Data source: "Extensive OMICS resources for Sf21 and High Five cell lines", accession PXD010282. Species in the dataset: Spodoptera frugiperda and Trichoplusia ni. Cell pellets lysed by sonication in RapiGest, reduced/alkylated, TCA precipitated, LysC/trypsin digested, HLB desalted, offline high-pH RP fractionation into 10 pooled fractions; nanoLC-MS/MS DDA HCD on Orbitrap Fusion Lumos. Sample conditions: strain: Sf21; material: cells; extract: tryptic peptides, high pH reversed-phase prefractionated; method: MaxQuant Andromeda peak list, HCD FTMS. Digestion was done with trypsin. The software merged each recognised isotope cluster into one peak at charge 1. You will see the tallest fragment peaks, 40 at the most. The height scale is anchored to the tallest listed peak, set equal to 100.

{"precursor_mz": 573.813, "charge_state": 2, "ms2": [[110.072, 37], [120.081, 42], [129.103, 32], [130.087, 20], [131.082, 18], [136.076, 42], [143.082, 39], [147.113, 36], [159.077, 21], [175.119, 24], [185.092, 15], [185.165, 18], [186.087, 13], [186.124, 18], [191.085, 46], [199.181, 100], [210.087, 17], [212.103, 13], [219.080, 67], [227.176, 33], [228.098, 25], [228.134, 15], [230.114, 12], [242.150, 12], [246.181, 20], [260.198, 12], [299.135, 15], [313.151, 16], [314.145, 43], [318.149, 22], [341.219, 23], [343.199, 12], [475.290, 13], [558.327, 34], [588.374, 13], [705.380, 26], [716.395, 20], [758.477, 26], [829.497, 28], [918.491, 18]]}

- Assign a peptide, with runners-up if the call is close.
  SMVLSAPSQVK (99%)

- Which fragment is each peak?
  147.113  y1 +K
246.181  y2 +V
558.327  y5 +PSQ
716.395  y7 +SA
219.080  b2 +SM
318.149  b3 +V
129.103  y1-H2O
130.087  y1-NH3
191.085  a2
313.151  int. PSQ

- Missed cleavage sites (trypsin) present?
  There are none.

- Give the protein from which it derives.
  Bestrophin homolog (LOC118263926, A0A2H1V5Z8, Spodoptera frugiperda), residues 387 to 397.

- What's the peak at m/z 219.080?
  m/z 219.080 = b2; the first 2 residues (SM), charge 1+.

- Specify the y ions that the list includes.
  y1, y2, y5 and y7.